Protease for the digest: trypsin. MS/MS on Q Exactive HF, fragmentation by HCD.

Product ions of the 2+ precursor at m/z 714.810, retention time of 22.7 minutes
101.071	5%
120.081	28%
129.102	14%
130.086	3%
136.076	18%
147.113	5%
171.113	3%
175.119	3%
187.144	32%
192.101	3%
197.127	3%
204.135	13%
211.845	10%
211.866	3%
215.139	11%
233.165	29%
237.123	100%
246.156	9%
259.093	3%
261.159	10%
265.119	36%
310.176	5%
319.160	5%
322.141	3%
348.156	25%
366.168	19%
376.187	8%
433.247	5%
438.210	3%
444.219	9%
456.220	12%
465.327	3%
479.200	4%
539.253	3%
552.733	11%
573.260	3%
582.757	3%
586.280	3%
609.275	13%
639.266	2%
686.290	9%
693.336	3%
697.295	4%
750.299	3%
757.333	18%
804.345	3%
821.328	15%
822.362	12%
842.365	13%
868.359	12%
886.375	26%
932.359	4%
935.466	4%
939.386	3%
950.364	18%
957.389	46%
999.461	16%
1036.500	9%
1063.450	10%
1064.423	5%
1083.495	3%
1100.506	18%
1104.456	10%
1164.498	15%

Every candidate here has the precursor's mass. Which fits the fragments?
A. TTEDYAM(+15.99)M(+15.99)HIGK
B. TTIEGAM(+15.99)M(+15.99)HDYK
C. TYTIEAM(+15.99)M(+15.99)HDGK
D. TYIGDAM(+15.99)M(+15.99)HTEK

The answer is C.

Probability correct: 99%
Matched peaks: y1 = 147.113, y2 = 204.135, y3 = 319.160, y4 = 456.220, y6 = 750.299, y7 = 821.328, y8 = 950.364, y9 = 1063.450, y10 = 1164.498, y10^2 = 582.757, b2 = 265.119, b3 = 366.168, y1-18 = 129.102, y1-17 = 130.086, y4-18 = 438.210, y6-64 = 686.290, y7-64 = 757.333, y8-64 = 886.375, y8-18 = 932.359, y9-64 = 999.461, y10-64 = 1100.506, b3-18 = 348.156, a2 = 237.123, int TI-28 = 187.144, int TI-18 = 197.127, int TI = 215.139, imm Y = 136.076